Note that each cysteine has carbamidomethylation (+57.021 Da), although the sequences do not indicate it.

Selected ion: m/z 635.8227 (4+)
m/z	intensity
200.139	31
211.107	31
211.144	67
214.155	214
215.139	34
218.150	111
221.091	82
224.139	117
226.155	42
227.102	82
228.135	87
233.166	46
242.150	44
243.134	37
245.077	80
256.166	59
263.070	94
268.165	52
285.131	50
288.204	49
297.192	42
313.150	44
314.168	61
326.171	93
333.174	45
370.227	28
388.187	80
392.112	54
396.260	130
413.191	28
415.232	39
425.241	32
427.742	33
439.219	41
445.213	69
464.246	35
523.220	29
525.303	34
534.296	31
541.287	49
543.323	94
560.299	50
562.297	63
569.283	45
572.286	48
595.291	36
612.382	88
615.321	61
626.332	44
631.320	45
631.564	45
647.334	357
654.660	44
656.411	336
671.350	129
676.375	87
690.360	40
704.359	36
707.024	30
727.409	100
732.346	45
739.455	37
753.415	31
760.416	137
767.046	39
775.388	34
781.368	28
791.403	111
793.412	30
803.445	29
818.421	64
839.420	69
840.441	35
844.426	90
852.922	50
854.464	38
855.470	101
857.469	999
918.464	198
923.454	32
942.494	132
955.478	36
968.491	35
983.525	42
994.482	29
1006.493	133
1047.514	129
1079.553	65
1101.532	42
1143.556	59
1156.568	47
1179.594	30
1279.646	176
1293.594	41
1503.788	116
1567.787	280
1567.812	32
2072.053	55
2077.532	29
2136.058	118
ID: QLYGVQFHPEVVHSQDGM[Oxidation]ALIR [90%]
PTMs: oxidation on M18
Theoretical neutral mass: 2539.2642 Da
Bond coverage: 10 of 21
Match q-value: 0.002
Source protein: GMP synthase [glutamine-hydrolyzing] (guaA, B1XLR5)
Residues: 183-204
Observed mass: 2539.262 Da
Assigned peaks:
m/z 288.204: y2
m/z 676.375: y6
m/z 791.403: y7
m/z 1006.493: y9
m/z 1143.556: y10
m/z 572.286: y10²⁺
m/z 671.350: y12²⁺
m/z 1567.787: y14
m/z 852.922: y15²⁺
m/z 2136.058: y19
m/z 767.046: y20³⁺
m/z 242.150: b2
m/z 612.382: y6-CH4SO
m/z 727.409: y7-CH4SO
m/z 855.470: y8-CH4SO
m/z 942.494: y9-CH4SO
m/z 1079.553: y10-CH4SO
m/z 1503.788: y14-CH4SO
m/z 775.388: y14-H2O²⁺
m/z 844.426: y15-NH3²⁺
m/z 2072.053: y19-CH4SO
m/z 224.139: b2-H2O
m/z 388.187: b3-NH3
m/z 445.213: b4-NH3
m/z 818.421: b7-H2O
m/z 955.478: b8-H2O
m/z 690.360: b12-H2O²⁺
m/z 214.155: a2
m/z 631.320: parent-H2O⁴⁺
m/z 631.564: parent-NH3⁴⁺
m/z 326.171: internal PEV
m/z 413.191: internal QFH
m/z 425.241: internal PEVV
m/z 562.297: internal PEVVH

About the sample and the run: Species listed for the study: Synechococcus sp. and Picosynechococcus sp. PCC 7002. Sample conditions: strain: PCC 7002; material: cells; medium: A+ medium, 37 °C, continuous light; treatment: biotin-phenol 2.5 mM 30 min then H2O2 10 mM 1 min (APEX2 labelling); extract: streptavidin enrichment of biotinylated proteins, on-bead trypsin digest. The digestion used trypsin. Spectra were acquired on Q Exactive HF-X. These are deconvoluted peaks, so an ion of higher charge, the precursor included, can appear at its 1+ m/z.